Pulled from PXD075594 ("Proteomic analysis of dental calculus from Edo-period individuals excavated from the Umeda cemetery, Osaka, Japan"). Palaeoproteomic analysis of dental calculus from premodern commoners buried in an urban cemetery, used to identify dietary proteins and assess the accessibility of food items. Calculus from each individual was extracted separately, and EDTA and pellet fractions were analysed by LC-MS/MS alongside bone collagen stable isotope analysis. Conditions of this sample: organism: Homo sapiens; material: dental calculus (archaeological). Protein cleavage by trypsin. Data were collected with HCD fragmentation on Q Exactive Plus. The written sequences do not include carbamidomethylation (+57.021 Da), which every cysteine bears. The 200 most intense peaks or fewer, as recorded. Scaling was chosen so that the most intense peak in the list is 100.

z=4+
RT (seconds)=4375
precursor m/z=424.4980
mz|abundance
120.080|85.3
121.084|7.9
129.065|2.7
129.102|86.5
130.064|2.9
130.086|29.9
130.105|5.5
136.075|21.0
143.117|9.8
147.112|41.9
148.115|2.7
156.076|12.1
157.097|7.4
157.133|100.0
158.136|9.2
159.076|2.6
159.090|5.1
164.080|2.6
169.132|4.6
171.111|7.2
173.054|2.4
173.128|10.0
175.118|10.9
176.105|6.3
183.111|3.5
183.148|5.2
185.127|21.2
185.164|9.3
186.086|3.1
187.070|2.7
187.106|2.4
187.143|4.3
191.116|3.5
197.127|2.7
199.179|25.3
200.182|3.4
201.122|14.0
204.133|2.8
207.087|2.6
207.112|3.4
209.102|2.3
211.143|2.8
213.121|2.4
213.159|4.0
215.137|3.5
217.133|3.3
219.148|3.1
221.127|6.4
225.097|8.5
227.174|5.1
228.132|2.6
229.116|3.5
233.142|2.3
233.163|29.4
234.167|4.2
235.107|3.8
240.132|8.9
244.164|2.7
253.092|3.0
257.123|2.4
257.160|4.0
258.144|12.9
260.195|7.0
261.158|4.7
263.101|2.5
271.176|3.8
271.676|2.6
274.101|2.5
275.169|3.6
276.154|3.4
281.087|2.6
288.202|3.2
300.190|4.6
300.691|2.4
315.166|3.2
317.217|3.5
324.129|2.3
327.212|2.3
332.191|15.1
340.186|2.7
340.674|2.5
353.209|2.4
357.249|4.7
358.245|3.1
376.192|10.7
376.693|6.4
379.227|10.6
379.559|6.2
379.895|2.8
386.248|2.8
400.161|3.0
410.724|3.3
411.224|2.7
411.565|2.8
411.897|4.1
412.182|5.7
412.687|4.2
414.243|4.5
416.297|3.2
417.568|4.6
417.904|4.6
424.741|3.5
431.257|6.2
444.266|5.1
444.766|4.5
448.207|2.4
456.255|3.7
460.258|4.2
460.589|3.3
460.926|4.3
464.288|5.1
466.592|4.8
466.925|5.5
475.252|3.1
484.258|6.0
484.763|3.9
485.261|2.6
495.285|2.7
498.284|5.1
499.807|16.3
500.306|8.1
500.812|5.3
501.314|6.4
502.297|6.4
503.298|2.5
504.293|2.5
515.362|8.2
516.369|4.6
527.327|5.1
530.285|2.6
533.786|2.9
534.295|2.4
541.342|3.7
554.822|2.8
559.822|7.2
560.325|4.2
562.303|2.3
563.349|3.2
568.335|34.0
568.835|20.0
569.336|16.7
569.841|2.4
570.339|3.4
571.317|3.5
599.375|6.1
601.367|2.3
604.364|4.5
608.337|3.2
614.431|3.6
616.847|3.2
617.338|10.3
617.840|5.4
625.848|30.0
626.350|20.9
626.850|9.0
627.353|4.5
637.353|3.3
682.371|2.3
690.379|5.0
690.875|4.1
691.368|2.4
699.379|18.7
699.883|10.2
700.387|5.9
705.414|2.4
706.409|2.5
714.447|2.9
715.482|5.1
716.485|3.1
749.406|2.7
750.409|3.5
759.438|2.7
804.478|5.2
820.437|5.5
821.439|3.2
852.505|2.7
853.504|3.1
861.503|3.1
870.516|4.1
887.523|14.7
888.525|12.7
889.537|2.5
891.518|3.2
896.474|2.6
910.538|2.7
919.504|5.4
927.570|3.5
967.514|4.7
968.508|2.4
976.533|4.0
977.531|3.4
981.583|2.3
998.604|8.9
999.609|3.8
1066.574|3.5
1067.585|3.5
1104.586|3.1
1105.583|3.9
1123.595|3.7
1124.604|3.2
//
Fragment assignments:
147.11  y1
275.17  y2
332.19  y3
431.26  y4
502.30  y5
601.37  y6
714.45  y7
927.57  y9
464.29  y9(2+)
998.60  y10
499.81  y10(2+)
568.34  y11(2+)
379.23  y11(3+)
625.85  y12(2+)
417.57  y12(3+)
699.38  y13(2+)
466.59  y13(3+)
185.13  b2
129.10  y1-H2O
130.09  y1-NH3
257.16  y2-H2O
258.14  y2-NH3
315.17  y3-NH3
910.54  y9-NH3
981.58  y10-NH3
559.82  y11-NH3(2+)
616.85  y12-H2O(2+)
617.34  y12-NH3(2+)
690.38  y13-H2O(2+)
157.13  a2
129.07  int. AG
157.10  int. VG
185.16  int. IV-CO
186.09  int. GQ
199.18  int. II-CO
209.10  int. HA
213.16  int. IV
225.10  int. DH-CO
227.17  int. II
228.13  int. AVG
233.16  int. IF-CO
235.11  int. FD-CO
253.09  int. DH
261.16  int. IF
263.10  int. FD
324.13  int. DHA
400.16  int. FDH
120.08  immonium F
121.08  immonium F+i
130.11  y1-H2O+i
148.12  y1+i
158.14  a2+i
200.18  int. II-CO+i
234.17  int. IF-CO+i
379.56  y11(3+)+i
379.90  y11(3+)+2i
417.90  y12(3+)+i
466.93  y13(3+)+i
500.31  y10(2+)+i
500.81  y10(2+)+2i
501.31  y10(2+)+3i
503.30  y5+i
560.33  y11-NH3(2+)+i
568.84  y11(2+)+i
617.84  y12-NH3(2+)+i
626.35  y12(2+)+i
626.85  y12(2+)+2i
627.35  y12(2+)+3i
690.88  y13-H2O(2+)+i
699.88  y13(2+)+i
700.39  y13(2+)+2i
999.61  y10+i
Suggested sequence: AIIFDHAGRIVAVGQK
Reliability: 0.99
Elemental formula: C77H127N23O20
Error: +0.1 ppm
Neutral mass: 1693.963 Da
Residues the ladder does not order: A1-I2, G8-R9
Probable second peptide in the scan: AVRELVSSLGLK, 3+, precursor 424.59. Ions: b2 171.11, y2 260.20, y3 317.22, b3 327.21, b4 456.26, b5 569.34, y6 604.36